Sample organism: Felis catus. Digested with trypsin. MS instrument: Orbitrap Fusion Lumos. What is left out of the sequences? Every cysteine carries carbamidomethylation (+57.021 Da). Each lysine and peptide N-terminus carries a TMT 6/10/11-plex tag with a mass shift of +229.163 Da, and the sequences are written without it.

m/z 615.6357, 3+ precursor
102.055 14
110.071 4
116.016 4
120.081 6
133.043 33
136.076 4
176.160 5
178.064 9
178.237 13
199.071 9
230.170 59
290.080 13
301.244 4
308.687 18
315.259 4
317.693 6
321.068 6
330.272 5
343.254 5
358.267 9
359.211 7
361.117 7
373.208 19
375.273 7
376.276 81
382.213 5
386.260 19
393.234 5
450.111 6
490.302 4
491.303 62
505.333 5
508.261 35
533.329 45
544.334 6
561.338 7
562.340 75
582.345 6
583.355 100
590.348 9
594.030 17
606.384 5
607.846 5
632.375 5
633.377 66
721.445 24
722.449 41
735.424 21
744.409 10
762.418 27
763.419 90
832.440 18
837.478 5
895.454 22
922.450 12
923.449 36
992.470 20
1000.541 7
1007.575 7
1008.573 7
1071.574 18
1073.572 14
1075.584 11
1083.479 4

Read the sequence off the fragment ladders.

Given a precursor m/z of 615.6357 and a charge of 3+, the neutral mass equals 1843.885 Da.

Take water plus a proton (19.018) as the start and read the y series from the C-terminus:
y1 376.276: +357.258 = K(+229.16)
y2 491.303: +115.027 = D
y3 562.340: +71.037 = A
y4 633.377: +71.037 = A
y5 762.418: +129.041 = E
y6 922.450: +160.032 = C(+57.02)
The gap from the last y ion to the whole peptide (MH+) is 922.44, which corresponds to an open gap

Start at 1.007 (a proton) and follow the b series from the N-terminus:
b 386.260: +385.253 = possibly R, or G + V, after taking off the terminal +229.16 (order not shown)
b 533.329: +147.069 = F
b 763.419: +230.090 = possibly E + T, or M + V (order not shown)
b 923.449: +160.030 = C(+57.02)
b 1083.479: +160.030 = C(+57.02)

Result: (385.253 Da)F(230.090 Da)CCEAADK, incomplete where a mass is shown.

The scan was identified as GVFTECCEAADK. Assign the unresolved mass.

[TMT6plex]-GV accounts for the 385.253 gap (calc. 385.253).
TE accounts for the 230.090 gap (calc. 230.090).
Whole peptide: calculated 1843.885 Da, measured 1843.885.

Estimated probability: 99%
What each peak is:
102.055  Imm-E
120.081  Imm-F
133.043  Imm-C(cam)
230.170  intact tag
290.080  int. EC
321.068  int. CC
358.267  a2
361.117  int. CEA
376.276  y1
386.260  b2
450.111  int. ECC
491.303  y2
505.333  a3
533.329  b3
544.334  y3-H2O
562.340  y3
633.377  y4
735.424  a5
744.409  y5-H2O
762.418  y5
763.419  b5
895.454  a6
922.450  y6
923.449  b6
1083.479  b7